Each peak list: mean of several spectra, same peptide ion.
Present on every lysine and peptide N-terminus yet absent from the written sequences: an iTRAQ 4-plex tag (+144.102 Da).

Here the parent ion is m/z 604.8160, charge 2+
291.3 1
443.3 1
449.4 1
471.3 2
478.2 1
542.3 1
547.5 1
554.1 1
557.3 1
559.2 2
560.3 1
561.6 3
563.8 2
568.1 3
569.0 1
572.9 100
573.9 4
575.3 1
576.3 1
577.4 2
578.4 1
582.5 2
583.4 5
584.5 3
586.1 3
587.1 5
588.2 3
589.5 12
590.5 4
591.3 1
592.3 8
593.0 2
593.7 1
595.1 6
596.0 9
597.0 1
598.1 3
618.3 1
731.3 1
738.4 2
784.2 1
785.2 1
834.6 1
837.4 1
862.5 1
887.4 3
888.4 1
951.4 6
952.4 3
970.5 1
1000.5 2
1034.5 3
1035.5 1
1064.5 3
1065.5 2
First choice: IGGVM[Oxidation]IMGDR [firm, 99%]
Modified residues: oxidation on M5 | Chemical formula: C47[13C]3H89N14[15N]O15S2 | Explained intensity: 9% | Cleavages seen: 2 of 9
Identified fragments: 596.0 (prec-H2O^2+), 951.4 (y9), 952.4 (y9 13C), 1034.5 (b9), 1035.5 (b9 13C)

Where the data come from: The biological source of the sample is Arabidopsis thaliana. Which fragmentation method? CID. Fragment m/z values are accurate only to about 0.5.